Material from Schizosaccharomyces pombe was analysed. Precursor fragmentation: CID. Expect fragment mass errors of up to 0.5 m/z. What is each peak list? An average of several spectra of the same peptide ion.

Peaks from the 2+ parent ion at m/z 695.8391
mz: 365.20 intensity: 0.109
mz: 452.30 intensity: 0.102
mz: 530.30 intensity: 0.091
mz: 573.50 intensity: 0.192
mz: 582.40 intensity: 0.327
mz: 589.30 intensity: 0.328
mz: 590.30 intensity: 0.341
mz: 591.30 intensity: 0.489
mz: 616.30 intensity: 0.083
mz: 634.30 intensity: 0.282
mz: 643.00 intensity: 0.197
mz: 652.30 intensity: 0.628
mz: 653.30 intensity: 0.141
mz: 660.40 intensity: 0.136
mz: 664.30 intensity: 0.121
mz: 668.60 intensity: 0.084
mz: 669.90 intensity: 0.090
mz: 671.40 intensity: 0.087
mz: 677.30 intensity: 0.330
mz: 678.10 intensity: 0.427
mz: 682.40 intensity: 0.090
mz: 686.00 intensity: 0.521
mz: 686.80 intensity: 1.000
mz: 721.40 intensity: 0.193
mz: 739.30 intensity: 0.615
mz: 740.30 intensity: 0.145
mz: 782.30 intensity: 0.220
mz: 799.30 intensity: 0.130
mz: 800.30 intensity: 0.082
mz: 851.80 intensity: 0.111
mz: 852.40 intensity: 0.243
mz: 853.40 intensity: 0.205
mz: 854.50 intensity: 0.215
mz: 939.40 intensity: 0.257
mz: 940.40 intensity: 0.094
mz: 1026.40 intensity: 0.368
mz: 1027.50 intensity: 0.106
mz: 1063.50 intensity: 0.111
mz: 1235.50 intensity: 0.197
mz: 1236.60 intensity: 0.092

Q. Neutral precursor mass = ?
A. With 1.00728 as the proton mass, (m/z − 1.00728) × 2 = 1389.664 Da.

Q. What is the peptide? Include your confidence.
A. GGLHSSISPNLGDH
P(correct): 99%
Next best: none close

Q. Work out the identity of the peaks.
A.
739.30 y7
852.40 y8
939.40 y9
1026.40 y10
582.40 y11^2
365.20 b4
452.30 b5
1063.50 b11
1235.50 b13
721.40 b8-H2O
634.30 b7-H2O or y6-H2O
652.30 y6 or b7
686.80 p-H2O^2
740.30 y7 iso1
940.40 y9 iso1
1027.50 y10 iso1
1236.60 b13 iso1

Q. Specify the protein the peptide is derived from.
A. Switch-activating protein 1 (sap1, P40847), residues 241 to 254.

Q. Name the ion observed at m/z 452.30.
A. At m/z 452.30: b5, corresponding to the first 5 residues (GGLHS), charge 1+.

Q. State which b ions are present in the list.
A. b4, b5, b11 and b13.